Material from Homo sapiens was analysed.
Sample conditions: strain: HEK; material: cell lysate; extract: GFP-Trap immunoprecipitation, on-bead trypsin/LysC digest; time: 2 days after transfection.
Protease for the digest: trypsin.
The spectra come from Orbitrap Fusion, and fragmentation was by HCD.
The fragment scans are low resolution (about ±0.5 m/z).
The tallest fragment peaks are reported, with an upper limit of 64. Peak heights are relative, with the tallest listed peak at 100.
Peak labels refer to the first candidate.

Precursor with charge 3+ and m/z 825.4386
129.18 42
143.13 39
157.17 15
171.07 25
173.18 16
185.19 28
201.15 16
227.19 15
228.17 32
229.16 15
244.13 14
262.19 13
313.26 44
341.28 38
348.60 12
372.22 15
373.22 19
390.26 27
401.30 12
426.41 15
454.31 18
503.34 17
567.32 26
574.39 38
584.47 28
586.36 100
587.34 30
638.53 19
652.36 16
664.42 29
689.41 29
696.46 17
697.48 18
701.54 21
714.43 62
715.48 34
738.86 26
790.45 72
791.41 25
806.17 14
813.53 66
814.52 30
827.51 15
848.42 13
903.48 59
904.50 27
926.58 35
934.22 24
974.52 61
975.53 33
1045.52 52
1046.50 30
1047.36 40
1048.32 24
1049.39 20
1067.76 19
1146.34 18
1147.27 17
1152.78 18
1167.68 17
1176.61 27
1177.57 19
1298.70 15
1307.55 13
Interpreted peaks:
* 129.18 = y1-H2O
* 143.13 = a2
* 171.07 = b2
* 228.17 = b3
* 244.13 = y2-H2O
* 262.19 = y2
* 313.26 = a4
* 341.28 = b4
* 372.22 = y3-H2O
* 373.22 = y3-NH3
* 390.26 = y3
* 454.31 = b5
* 503.34 = y4
* 574.39 = y5
* 584.47 = b11^2+
* 689.41 = y6
* 790.45 = y7
* 791.41 = y7 M+1
* 903.48 = y8
* 904.50 = y8 M+1
* 974.52 = y9
* 975.53 = y9 M+1
* 1045.52 = y10
* 1046.50 = y10 M+1
* 1067.76 = y19^2+
* 1152.78 = y21^2+
* 1167.68 = b11
* 1176.61 = y11
* 1177.57 = y11 M+1
* 1298.70 = b12
* 1307.55 = y12
Possible sequences:
1. GLGILSLKQQEMMAALTDAIQDK [high]
Mods: none
Molecular formula: C106H184N28O35S2
Theoretical neutral mass: 2473.2920 Da
Precursor mass error: +0.8 ppm
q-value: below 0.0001
Protein match: Stalled ribosome sensor GCN1 (GCN1, Q92616)
Residues: 1407-1429
Protein's organism: Homo sapiens
Order taken from the database: G1-L2, S6-E11, D22-K23